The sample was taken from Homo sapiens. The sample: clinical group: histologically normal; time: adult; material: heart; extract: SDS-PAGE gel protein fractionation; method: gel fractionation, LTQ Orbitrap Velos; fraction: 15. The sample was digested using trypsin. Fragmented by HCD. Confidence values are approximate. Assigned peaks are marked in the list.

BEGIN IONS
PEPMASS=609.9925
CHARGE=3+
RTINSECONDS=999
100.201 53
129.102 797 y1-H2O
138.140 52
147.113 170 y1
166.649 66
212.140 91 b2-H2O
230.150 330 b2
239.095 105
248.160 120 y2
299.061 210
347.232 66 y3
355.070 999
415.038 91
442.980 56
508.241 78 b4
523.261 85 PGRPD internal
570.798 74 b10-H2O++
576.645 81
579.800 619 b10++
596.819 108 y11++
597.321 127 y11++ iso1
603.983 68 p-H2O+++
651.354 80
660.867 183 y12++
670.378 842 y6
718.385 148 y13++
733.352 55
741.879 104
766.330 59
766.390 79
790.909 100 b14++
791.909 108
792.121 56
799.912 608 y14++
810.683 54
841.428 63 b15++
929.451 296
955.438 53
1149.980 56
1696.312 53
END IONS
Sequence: TKYDKPGRPDPPEVTK
Est. probability: 99%
Competing matches: none found
Monoisotopic mass: 1826.9527 Da; Mass error: +1.6 ppm; Cleavages seen: 8 of 15; Taxon: Homo sapiens